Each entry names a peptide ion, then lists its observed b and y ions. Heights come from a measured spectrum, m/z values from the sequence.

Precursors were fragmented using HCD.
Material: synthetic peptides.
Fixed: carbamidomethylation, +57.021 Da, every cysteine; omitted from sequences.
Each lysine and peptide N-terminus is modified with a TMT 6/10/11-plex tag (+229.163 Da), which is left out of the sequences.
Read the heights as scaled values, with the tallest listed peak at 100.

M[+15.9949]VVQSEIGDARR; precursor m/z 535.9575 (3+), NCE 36
175.119 <66.0> <y(1)>
201.632 <100.0> <y(3)^2+>
259.146 <6.0> <y(4)^2+>
287.656 <7.0> <y(5)^2+>
344.198 <48.0> <y(6)^2+>
377.206 <12.0> <b(1)>
402.257 <19.0> <y(3)>
408.720 <7.0> <y(7)^2+>
452.236 <11.0> <y(8)^2+>
476.274 <31.0> <b(2)>
516.265 <6.0> <y(9)^2+>
517.284 <6.0> <y(4)>
565.799 <9.0> <y(10)^2+>
574.306 <26.0> <y(5)>
575.342 <36.0> <b(3)>
615.333 <19.0> <y(11)^2+>
687.390 <18.0> <y(6)>
703.401 <14.0> <b(4)>
716.377 <9.0> <b(11)^2+>
790.433 <7.0> <b(5)>
903.464 <6.0> <y(8)>
919.476 <18.0> <b(6)>

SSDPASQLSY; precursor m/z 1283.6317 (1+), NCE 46
182.081 <2.0> <y(1)>
269.113 <2.0> <y(2)>
317.202 <32.0> <b(1)>
404.234 <22.0> <b(2)>
519.261 <100.0> <b(3)>
616.314 <9.0> <b(4)>
687.351 <8.0> <b(5)>
774.383 <2.0> <b(6)>

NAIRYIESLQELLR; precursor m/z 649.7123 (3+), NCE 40
175.119 <100.0> <y(1)>
288.203 <9.0> <y(2)>
342.721 <19.0> <b(4)^2+>
344.213 <17.0> <b(1)>
401.287 <21.0> <y(3)>
415.250 <43.0> <b(2)>
528.334 <23.0> <b(3)>
530.330 <8.0> <y(4)>
545.316 <15.0> <b(7)^2+>
588.832 <35.0> <b(8)^2+>
645.374 <33.0> <b(9)^2+>
658.388 <20.0> <y(5)>
709.404 <56.0> <b(10)^2+>
710.401 <10.0> <y(11)^2+>
771.472 <13.0> <y(6)>
773.925 <75.0> <b(11)^2+>
802.462 <15.0> <y(13)^2+>
830.467 <37.0> <b(12)^2+>
858.504 <39.0> <y(7)>
887.009 <13.0> <b(13)^2+>
987.547 <46.0> <y(8)>
1100.631 <18.0> <y(9)>
1176.657 <4.0> <b(8)>
1263.694 <23.0> <y(10)>
1546.843 <5.0> <b(11)>

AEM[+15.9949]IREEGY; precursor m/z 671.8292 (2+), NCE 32
182.081 <65.7> <y(1)>
239.103 <74.3> <y(2)>
301.207 <62.8> <b(1)>
368.145 <8.6> <y(3)>
423.739 <30.0> <b(5)^2+>
430.250 <100.0> <b(2)>
488.260 <15.7> <b(6)^2+>
497.188 <4.3> <y(4)>
552.781 <87.2> <b(7)^2+>
577.285 <57.1> <b(3)>
581.292 <21.4> <b(8)^2+>
653.289 <31.4> <y(5)>
690.369 <37.1> <b(4)>
766.373 <25.7> <y(6)>
913.408 <17.1> <y(7)>
1042.451 <10.0> <y(8)>

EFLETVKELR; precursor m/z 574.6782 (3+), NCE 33
175.119 <41.0> <y(1)>
288.203 <29.0> <y(2)>
359.213 <14.0> <b(1)>
487.813 <28.0> <y(6)^2+>
506.281 <9.0> <b(2)>
552.335 <4.0> <y(7)^2+>
608.877 <9.0> <y(8)^2+>
619.365 <12.0> <b(3)>
653.395 <30.0> <b(7)^2+>
682.411 <24.0> <y(9)^2+>
717.916 <100.0> <b(8)^2+>
748.408 <25.0> <b(4)>
774.458 <53.0> <b(9)^2+>
849.456 <11.0> <b(5)>
974.620 <5.0> <y(6)>

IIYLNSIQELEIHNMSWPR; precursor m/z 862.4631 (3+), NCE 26
175.119 <6.0> <y(1)>
272.172 <34.0> <y(2)>
343.254 <8.0> <b(1)>
456.338 <10.0> <b(2)>
464.216 <29.0> <y(7)^2+>
520.758 <22.0> <y(8)^2+>
545.283 <16.0> <y(4)>
585.280 <10.0> <y(9)^2+>
619.402 <14.0> <b(3)>
641.822 <21.0> <y(10)^2+>
676.324 <19.0> <y(5)>
706.343 <10.0> <y(11)^2+>
732.486 <20.0> <b(4)>
770.372 <17.0> <y(12)^2+>
790.366 <58.0> <y(6)>
826.914 <8.0> <y(13)^2+>
846.529 <23.0> <b(5)>
870.430 <5.0> <y(14)^2+>
898.511 <42.0> <b(13)^2+>
927.425 <100.0> <y(7)>
933.561 <44.0> <b(6)>
955.533 <28.0> <b(14)^2+>
983.994 <4.0> <y(16)^2+>
1021.053 <18.0> <b(15)^2+>
1040.509 <40.0> <y(8)>
1046.645 <49.0> <b(7)>
1064.569 <21.0> <b(16)^2+>
1065.526 <8.0> <y(17)^2+>
1122.068 <12.0> <y(18)^2+>
1157.609 <19.0> <b(17)^2+>
1169.552 <47.0> <y(9)>
1174.703 <13.0> <b(8)>
1282.636 <21.0> <y(10)>
1303.746 <20.0> <b(9)>
1411.679 <20.0> <y(11)>
1416.830 <5.0> <b(10)>
1539.737 <19.0> <y(12)>
1545.873 <16.0> <b(11)>
1658.957 <9.0> <b(12)>

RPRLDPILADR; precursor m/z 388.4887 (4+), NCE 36
175.119 <23.0> <y(1)>
193.639 <4.0> <b(1)^2+>
213.813 <7.0> <b(3)^3+>
251.508 <3.0> <b(4)^3+>
289.850 <100.0> <b(5)^3+>
290.146 <3.0> <y(2)>
320.216 <7.0> <b(3)^2+>
322.201 <8.0> <b(6)^3+>
361.183 <16.0> <y(3)>
376.758 <4.0> <b(4)^2+>
386.271 <1.0> <b(1)>
434.272 <23.0> <b(5)^2+>
474.267 <24.0> <y(4)>
482.798 <5.0> <b(6)^2+>
539.340 <2.0> <b(7)^2+>
587.351 <2.0> <y(5)>
684.404 <21.0> <y(6)>

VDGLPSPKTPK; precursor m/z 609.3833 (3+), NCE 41
329.239 <25.0> <b(1)>
376.276 <25.0> <y(1)>
444.266 <64.0> <b(2)>
466.321 <1.0> <y(4)^2+>
473.328 <100.0> <y(2)>
501.287 <71.0> <b(3)>
514.847 <50.0> <y(5)^2+>
558.363 <9.0> <y(6)^2+>
574.376 <26.0> <y(3)>
606.889 <59.0> <y(7)^2+>
614.371 <77.0> <b(4)>
626.887 <13.0> <b(8)^2+>
663.431 <10.0> <y(8)^2+>
677.411 <8.0> <b(9)^2+>
691.942 <13.0> <y(9)^2+>
711.424 <7.0> <b(5)>
749.456 <8.0> <y(10)^2+>
798.456 <18.0> <b(6)>
931.634 <3.0> <y(4)>
1028.687 <14.0> <y(5)>
1115.719 <5.0> <y(6)>
1212.772 <12.0> <y(7)>

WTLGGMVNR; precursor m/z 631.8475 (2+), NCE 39
175.119 <100.0> <y(1)>
289.162 <10.0> <y(2)>
317.160 <4.0> <y(6)^2+>
416.250 <54.0> <b(1)>
517.297 <37.0> <b(2)>
519.271 <6.0> <y(4)>
576.292 <8.0> <y(5)>
630.381 <18.0> <b(3)>
633.314 <39.0> <y(6)>
687.403 <16.0> <b(4)>
744.424 <76.0> <b(5)>
746.398 <29.0> <y(7)>
847.445 <86.0> <y(8)>
875.465 <63.0> <b(6)>
974.533 <14.0> <b(7)>
1088.576 <20.0> <b(8)>

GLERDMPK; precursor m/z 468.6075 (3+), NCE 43
237.168 <19.0> <y(2)^2+>
287.192 <20.0> <b(1)>
343.213 <16.0> <b(4)^2+>
376.276 <63.0> <y(1)>
400.276 <38.0> <b(2)>
400.727 <59.0> <b(5)^2+>
438.252 <10.0> <y(5)^2+>
466.247 <4.0> <b(6)^2+>
473.328 <100.0> <y(2)>
502.773 <2.0> <y(6)^2+>
514.773 <2.0> <b(7)^2+>
529.318 <31.0> <b(3)>
559.315 <2.0> <y(7)^2+>
604.369 <14.0> <y(3)>
685.419 <1.0> <b(4)>
719.396 <6.0> <y(4)>
800.446 <3.0> <b(5)>

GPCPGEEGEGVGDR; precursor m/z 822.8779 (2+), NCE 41
175.119 <100.0> <y(1)>
287.192 <51.0> <b(1)>
290.146 <5.0> <y(2)>
347.167 <10.0> <y(3)>
384.244 <7.0> <b(2)>
446.236 <8.0> <y(4)>
503.257 <64.0> <y(5)>
544.275 <67.0> <b(3)>
551.244 <3.0> <y(11)^2+>
632.300 <5.0> <y(6)>
641.328 <2.0> <b(4)>
689.321 <48.0> <y(7)>
698.349 <14.0> <b(5)>
818.364 <23.0> <y(8)>
827.392 <29.0> <b(6)>
947.406 <5.0> <y(9)>
956.435 <15.0> <b(7)>
1004.428 <9.0> <y(10)>
1013.456 <11.0> <b(8)>
1101.481 <41.0> <y(11)>
1142.499 <11.0> <b(9)>
1199.520 <16.0> <b(10)>
1261.511 <4.0> <y(12)>
1298.588 <3.0> <b(11)>
1355.610 <1.0> <b(12)>
1358.564 <13.0> <y(13)>
1470.637 <13.0> <b(13)>

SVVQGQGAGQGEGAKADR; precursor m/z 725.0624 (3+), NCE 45
175.119 <67.0> <y(1)>
290.146 <5.0> <y(2)>
317.202 <78.0> <b(1)>
359.724 <1.0> <y(4)^2+>
361.183 <8.0> <y(3)>
416.271 <100.0> <b(2)>
423.753 <11.0> <y(6)^2+>
488.275 <1.0> <y(7)^2+>
515.339 <87.0> <b(3)>
516.785 <3.0> <y(8)^2+>
580.815 <2.0> <y(9)^2+>
609.325 <4.0> <y(10)^2+>
643.398 <43.0> <b(4)>
644.844 <3.0> <y(11)^2+>
673.355 <6.0> <y(12)^2+>
700.419 <25.0> <b(5)>
718.441 <5.0> <y(4)>
737.384 <1.0> <y(13)^2+>
765.895 <4.0> <y(14)^2+>
789.478 <3.0> <y(5)>
828.478 <14.0> <b(6)>
829.924 <1.0> <y(15)^2+>
846.500 <17.0> <y(6)>
879.458 <3.0> <y(16)^2+>
885.499 <13.0> <b(7)>
956.536 <6.0> <b(8)>
975.542 <3.0> <y(7)>
1000.034 <2.0> <b(17)^2+>
1013.558 <4.0> <b(9)>
1032.564 <16.0> <y(8)>
1141.616 <2.0> <b(10)>
1160.622 <3.0> <y(9)>
1217.644 <12.0> <y(10)>
1288.681 <4.0> <y(11)>
1327.680 <2.0> <b(12)>
1345.702 <10.0> <y(12)>
1455.739 <1.0> <b(14)>
1473.761 <2.0> <y(13)>
1530.782 <8.0> <y(14)>
1658.841 <2.0> <y(15)>

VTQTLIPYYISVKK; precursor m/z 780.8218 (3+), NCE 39
329.239 <53.0> <b(1)>
367.270 <6.0> <y(2)^2+>
376.276 <38.0> <y(1)>
416.805 <8.0> <y(3)^2+>
430.286 <22.0> <b(2)>
460.321 <28.0> <y(4)^2+>
516.863 <17.0> <y(5)^2+>
558.345 <31.0> <b(3)>
598.394 <15.0> <y(6)^2+>
659.393 <78.0> <b(4)>
679.926 <3.0> <y(7)^2+>
728.452 <84.0> <y(8)^2+>
733.534 <30.0> <y(2)>
772.477 <100.0> <b(5)>
784.994 <8.0> <y(9)^2+>
832.602 <12.0> <y(3)>
841.536 <3.0> <y(10)^2+>
885.561 <74.0> <b(6)>
892.060 <2.0> <y(11)^2+>
919.634 <34.0> <y(4)>
983.095 <3.0> <b(13)^2+>
1006.613 <1.0> <y(13)^2+>
1032.718 <13.0> <y(5)>
1145.677 <4.0> <b(8)>
1195.781 <9.0> <y(6)>
1308.740 <1.0> <b(9)>
1358.845 <4.0> <y(7)>
1455.898 <22.0> <y(8)>
1568.982 <1.0> <y(9)>